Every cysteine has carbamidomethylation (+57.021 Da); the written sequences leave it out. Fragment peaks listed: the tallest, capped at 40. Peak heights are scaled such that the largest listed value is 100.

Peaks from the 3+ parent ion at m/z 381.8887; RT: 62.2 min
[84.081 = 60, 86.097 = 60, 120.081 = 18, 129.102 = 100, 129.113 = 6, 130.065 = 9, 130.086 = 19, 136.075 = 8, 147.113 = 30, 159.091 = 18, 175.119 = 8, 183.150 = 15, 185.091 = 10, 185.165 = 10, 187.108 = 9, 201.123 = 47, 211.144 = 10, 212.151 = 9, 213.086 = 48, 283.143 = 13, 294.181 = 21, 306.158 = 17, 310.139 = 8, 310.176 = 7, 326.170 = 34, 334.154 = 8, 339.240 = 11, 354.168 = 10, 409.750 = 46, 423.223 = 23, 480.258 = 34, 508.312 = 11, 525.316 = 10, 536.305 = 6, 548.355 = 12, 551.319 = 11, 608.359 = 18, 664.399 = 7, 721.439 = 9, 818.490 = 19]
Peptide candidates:
#1 PDLPLKWFK	99%
Elemental formula: C58H86N12O12
Backbone bonds with an ion: 7 of 8
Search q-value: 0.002
Organism: Mus musculus
Measured neutral mass: 1142.644 Da
Termini: one end was not made by the enzyme
What each peak is: 129.102 y_1-18; 84.081 immonium K-17; 86.097 immonium L/I; 213.086 b_2; 409.750 y_6^2; 480.258 y_3; 326.170 b_3; 147.113 y_1; 423.223 b_4; 294.181 y_2; 130.086 y_1-17; 818.490 y_6; 608.359 y_4; 159.091 immonium W; 120.081 immonium F; 306.158 internal WF-28; 183.150 internal LP-28; 508.312 a_5; 339.240 internal PLK; 185.091 a_2; 525.316 internal PLKW; 211.144 internal LP; 721.439 y_5; 334.154 internal WF; 664.399 b_6; 536.305 b_5

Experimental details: The origin of the sample is Mus musculus. Proteolysis was carried out with trypsin. The mass spectrometer used was Q Exactive HF, with HCD as the fragmentation method.